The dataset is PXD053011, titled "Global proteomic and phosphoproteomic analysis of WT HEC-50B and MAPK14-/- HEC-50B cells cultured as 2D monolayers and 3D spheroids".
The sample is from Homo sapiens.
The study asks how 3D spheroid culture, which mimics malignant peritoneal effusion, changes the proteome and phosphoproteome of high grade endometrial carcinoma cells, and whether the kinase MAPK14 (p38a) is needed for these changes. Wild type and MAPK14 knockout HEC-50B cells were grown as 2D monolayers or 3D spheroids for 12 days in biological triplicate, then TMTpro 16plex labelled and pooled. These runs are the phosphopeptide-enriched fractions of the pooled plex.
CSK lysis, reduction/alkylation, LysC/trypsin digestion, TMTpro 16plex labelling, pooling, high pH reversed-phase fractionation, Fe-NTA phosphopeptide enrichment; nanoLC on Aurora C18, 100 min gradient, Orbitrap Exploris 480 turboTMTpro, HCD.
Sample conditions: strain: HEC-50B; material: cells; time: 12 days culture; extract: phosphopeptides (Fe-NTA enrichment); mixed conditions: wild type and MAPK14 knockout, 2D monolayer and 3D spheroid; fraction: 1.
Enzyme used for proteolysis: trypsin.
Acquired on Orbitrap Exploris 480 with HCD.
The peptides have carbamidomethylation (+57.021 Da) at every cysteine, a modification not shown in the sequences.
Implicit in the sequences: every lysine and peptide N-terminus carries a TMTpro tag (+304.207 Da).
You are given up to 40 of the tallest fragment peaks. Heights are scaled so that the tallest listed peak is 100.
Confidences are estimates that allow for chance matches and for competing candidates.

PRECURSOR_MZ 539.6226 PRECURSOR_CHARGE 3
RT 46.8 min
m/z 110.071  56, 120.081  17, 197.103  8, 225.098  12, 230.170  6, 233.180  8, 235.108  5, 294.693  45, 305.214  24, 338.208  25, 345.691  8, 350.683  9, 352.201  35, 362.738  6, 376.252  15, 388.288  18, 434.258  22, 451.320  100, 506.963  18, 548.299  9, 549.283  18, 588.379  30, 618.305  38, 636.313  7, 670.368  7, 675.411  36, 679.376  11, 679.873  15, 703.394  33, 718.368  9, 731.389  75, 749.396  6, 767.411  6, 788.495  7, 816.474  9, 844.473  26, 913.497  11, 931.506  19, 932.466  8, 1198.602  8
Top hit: EDS[Phospho]LLSHK (prob. 99%)
Monoisotopic mass: 1615.8468 Da; Cleavages seen: 6 of 7; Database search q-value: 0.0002; Protein: Band 4.1-like protein 5 (EPB41L5, Q9HCM4); Residues: 580-587; Stretches of unproven order: S3-L4
Peak annotations: 451.320 = y1 +K, 588.379 = y2 +H, 294.693 = y2²⁺, 675.411 = y3 +S, 338.208 = y3²⁺, 788.495 = y4 +L, 434.258 = b1 +E, 549.283 = b2 +D, 618.305 = b3-H3PO4, 731.389 = b4-H3PO4, 844.473 = b5-H3PO4, 931.506 = b6-H3PO4, 506.963 = p-H3PO4³⁺, 197.103 = int(SH-CO), 225.098 = int(SH), 110.071 = imm. H, 305.214 = tag ion